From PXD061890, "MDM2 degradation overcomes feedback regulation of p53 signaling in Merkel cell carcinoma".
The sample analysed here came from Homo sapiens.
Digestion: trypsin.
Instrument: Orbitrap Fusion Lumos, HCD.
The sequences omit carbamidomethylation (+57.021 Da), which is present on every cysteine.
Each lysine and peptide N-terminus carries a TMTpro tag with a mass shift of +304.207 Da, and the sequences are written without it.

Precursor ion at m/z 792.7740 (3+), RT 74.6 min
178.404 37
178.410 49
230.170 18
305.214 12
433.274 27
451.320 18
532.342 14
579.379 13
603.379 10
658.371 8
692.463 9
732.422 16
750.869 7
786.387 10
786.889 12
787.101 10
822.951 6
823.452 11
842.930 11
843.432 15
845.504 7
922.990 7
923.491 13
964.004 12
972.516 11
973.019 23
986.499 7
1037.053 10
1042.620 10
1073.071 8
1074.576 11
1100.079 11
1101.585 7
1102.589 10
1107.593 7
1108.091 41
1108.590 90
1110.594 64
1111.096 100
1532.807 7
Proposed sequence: not identified
Measured neutral mass: 2375.300 Da